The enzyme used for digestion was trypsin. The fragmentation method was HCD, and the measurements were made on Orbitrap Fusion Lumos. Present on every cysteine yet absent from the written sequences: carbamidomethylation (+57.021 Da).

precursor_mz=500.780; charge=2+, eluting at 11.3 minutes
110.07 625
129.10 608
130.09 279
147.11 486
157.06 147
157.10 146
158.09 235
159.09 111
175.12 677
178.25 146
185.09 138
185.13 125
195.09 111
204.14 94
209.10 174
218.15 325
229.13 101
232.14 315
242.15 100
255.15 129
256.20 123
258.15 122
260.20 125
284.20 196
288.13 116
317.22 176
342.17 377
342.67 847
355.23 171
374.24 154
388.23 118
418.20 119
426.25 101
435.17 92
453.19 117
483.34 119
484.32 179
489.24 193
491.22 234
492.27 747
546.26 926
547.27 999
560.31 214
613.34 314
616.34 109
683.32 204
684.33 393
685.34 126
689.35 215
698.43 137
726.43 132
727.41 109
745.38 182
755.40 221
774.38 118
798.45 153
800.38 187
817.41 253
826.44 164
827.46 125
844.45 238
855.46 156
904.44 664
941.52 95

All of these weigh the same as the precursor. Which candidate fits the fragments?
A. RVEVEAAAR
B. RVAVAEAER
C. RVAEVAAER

Chosen: A (RVEVEAAAR).

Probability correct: 99%
Annotated peaks: y1-NH3 158.09, y1 175.12, y2-NH3 229.13, y4 388.23, prec-NH3++ 492.27, b5 613.34, y6 616.34, a7 727.41, y7 745.38, b7 755.40, a8 798.45, b8 826.44, y8 844.45
Probable second peptide in the scan: EWHGAGEGR, charge 2, m/z 499.73; its peaks: y2 232.14, y4 418.20, b3 453.19, y5 489.24, y6 546.26, y7 683.32